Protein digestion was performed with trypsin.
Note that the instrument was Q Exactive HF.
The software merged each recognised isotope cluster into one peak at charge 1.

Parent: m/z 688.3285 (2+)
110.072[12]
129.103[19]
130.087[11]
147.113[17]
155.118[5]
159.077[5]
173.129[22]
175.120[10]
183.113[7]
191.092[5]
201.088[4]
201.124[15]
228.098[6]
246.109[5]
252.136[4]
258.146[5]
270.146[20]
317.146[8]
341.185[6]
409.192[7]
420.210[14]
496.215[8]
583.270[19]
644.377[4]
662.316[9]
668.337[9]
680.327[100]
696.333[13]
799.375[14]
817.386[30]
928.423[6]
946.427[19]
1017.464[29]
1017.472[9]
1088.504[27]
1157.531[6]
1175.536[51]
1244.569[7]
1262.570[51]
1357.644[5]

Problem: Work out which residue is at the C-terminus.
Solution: The residue is lysine (K).

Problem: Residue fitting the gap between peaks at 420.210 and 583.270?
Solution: The spacing of 163.060 matches tyrosine (Y), whose residue mass is 163.063.

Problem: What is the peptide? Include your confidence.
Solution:
* LSSAAEHPYGSEK (very high)

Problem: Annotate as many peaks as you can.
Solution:
680.327,y6
1262.570,y12
1175.536,y11
817.386,y7
1017.464,y9
1088.504,y10
173.129,a2
270.146,b3-H2O
946.427,y8
129.103,y1-H2O
583.270,y5
147.113,y1
201.124,b2
799.375,y7-H2O
420.210,y4
696.333,b7
110.072,imm. H
130.087,y1-NH3
668.337,a7
662.316,y6-H2O
317.146,internal SSAA
183.113,b2-H2O
1244.569,y12-H2O
409.192,y7^2+
928.423,y8-H2O
1157.531,y11-H2O
228.098,internal SSA-H2O
341.185,b4-H2O
258.146,y2-H2O
246.109,internal SSA
159.077,internal SA
201.088,internal AE

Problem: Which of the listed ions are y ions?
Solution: y1, y4, y5, y6, y7, y8, y9, y10, y11 and y12.